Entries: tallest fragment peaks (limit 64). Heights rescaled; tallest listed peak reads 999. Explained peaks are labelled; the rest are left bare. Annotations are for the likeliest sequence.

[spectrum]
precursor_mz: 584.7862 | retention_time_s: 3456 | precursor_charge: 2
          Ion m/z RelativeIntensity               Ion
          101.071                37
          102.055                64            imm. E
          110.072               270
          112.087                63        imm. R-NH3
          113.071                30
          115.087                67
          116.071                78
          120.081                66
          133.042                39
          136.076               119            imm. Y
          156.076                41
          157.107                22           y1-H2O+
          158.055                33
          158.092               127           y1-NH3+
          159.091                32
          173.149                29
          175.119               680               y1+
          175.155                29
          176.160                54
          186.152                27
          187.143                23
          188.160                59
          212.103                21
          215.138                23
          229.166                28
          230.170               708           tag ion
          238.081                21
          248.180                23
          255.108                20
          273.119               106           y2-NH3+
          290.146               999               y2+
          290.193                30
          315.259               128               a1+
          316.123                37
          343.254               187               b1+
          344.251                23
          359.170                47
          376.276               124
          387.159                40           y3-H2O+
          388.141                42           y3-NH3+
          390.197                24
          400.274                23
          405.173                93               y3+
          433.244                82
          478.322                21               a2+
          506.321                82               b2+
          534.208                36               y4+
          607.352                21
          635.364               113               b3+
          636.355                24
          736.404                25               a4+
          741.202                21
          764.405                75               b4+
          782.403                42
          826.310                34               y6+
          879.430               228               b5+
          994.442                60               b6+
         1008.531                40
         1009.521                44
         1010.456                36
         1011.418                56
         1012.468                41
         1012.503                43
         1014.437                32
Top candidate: [TMT6plex]-IYEEN[Deamidated]DR [0.99]
Elemental formula: C47[13C]4H78N11[15N]O19
Monoisotopic mass: 1167.5611 Da
Matched intensity: 69%
Backbone bonds with an ion: 6 of 6
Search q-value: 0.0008
Neutral mass: 1167.558 Da

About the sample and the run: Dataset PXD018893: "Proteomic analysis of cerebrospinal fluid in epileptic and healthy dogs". The sample was taken from Canis lupus familiaris. Conditions of this sample: material: cerebrospinal fluid. The protease here was trypsin. Acquired on Q Exactive Plus.